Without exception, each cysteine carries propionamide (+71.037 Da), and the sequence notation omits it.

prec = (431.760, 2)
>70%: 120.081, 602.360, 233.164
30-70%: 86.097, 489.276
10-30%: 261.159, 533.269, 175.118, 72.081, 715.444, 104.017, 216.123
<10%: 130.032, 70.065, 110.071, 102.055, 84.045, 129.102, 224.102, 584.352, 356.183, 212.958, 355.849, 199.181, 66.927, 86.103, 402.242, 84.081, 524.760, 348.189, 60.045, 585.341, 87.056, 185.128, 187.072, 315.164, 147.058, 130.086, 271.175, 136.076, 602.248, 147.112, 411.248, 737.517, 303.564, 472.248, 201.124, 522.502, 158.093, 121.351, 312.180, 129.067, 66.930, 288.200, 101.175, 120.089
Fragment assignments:
* 175.118 = y1
* 288.200 = y2
* 402.242 = y3
* 489.276 = y4
* 602.360 = y5
* 715.444 = y6
* 261.159 = b2
* 158.093 = y1-NH3
* 271.175 = y2-NH3
* 472.248 = y4-NH3
* 584.352 = y5-H2O
* 233.164 = a2
* 201.124 = internal-LS
* 315.164 = internal-LSN
* 60.045 = S immonium
* 86.097 = L/I immonium
* 87.056 = N immonium
* 120.081 = F immonium
Likeliest peptide: FLLSNIR (99%)
Monoisotopic mass: 861.5072 Da
Matched intensity: 74%
Bond coverage: 6 of 6
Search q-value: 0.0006

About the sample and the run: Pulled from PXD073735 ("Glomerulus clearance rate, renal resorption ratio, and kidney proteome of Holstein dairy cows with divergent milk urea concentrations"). The sample comes from Bos taurus. Experimental condition: strain: German Holstein; material: kidney cortex and medulla; medium: total mixed ration, 15% crude protein. The digestion used trypsin. Measured on Q Exactive HF.